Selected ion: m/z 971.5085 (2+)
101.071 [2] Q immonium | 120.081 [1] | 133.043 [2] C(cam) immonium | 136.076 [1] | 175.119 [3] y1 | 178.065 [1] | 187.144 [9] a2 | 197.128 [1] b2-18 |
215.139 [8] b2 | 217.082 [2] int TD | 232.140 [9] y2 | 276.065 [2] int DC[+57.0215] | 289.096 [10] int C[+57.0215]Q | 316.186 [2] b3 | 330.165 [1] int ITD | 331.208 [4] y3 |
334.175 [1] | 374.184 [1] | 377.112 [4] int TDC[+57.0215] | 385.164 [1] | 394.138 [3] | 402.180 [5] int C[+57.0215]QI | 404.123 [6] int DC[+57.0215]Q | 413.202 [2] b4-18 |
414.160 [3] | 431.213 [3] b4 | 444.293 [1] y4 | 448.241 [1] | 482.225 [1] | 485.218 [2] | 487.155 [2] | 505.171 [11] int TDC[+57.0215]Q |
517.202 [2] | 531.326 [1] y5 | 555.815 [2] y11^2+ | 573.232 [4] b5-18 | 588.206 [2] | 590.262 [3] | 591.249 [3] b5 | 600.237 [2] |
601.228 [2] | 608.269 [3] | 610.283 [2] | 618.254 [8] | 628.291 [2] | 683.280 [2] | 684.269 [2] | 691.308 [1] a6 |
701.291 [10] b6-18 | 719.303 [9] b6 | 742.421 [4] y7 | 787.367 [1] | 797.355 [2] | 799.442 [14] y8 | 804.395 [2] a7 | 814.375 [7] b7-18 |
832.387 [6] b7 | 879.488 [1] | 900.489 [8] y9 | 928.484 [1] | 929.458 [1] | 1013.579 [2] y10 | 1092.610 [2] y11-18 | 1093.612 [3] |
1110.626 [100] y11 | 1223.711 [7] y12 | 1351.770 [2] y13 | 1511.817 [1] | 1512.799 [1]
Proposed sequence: TITDC[+57.0215]QIPLTGPNSIVGR
Assignment confidence: 0.99
PTMs: carbamidomethylation on C5
Calculated mass: 1940.9990 Da
Intensity explained: 82%
Cleavages seen: 15 of 17
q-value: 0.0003
Source protein: Superoxide dismutase [Cu-Zn] 1 (CSD1, P24704)
Taxon: Arabidopsis thaliana

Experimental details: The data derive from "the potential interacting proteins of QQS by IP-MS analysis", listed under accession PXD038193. The sample is from Arabidopsis thaliana. The sample: material: anthers; time: flower stage 12-15; genotype: wild type; extract: anti-FLAG immunoprecipitation. Cleaved with trypsin. Fragmentation was carried out by HCD, with LTQ as the instrument.